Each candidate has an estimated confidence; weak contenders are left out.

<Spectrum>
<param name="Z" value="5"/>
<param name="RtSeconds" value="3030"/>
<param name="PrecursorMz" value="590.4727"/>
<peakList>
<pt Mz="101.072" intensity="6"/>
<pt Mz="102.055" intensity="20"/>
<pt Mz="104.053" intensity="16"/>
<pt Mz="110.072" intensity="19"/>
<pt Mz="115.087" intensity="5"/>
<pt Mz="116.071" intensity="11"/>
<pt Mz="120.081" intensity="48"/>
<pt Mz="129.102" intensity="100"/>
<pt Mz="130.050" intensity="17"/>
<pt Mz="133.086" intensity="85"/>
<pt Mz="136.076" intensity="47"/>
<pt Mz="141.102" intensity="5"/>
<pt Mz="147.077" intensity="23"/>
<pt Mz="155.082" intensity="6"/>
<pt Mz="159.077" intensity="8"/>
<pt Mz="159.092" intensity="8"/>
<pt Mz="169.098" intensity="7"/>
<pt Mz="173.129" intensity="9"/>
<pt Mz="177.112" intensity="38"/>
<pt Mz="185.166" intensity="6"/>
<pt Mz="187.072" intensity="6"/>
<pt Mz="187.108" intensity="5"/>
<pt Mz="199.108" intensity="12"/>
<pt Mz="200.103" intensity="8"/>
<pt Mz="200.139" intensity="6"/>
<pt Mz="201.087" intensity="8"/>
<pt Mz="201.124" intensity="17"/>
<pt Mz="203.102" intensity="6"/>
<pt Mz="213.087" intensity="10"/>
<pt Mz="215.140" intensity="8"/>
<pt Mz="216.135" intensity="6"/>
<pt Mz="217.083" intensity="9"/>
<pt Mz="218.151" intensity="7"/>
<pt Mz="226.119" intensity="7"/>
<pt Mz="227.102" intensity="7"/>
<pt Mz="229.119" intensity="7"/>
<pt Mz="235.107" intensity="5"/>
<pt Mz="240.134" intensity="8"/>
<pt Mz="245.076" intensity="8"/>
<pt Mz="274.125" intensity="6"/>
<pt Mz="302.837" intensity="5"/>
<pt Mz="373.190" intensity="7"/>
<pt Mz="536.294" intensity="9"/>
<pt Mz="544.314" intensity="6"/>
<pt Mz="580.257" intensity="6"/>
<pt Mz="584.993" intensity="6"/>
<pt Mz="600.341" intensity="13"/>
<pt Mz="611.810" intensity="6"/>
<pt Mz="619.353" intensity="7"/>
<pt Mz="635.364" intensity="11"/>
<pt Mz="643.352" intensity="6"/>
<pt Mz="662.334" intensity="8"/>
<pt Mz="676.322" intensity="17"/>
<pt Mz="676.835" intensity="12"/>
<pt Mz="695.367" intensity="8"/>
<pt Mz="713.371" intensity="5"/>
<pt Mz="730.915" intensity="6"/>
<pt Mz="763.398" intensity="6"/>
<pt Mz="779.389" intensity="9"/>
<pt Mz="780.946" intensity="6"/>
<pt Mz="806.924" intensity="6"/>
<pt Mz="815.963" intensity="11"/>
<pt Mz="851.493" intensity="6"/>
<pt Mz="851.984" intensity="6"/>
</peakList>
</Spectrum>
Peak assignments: no ion series assigned
Proposed sequence: not identified
Neutral mass: 2947.327 Da

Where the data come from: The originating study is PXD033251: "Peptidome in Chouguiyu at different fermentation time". Sampled organism(s): Siniperca chuatsi. The sample: material: fermented fish (Chouguiyu); treatment: spontaneous fermentation; time: 8 days fermentation; extract: peptide extract (0.01 M HCl, ethanol deproteinised). The peptides were not produced by a protease digestion step. MS/MS on Q Exactive HF, fragmentation by HCD.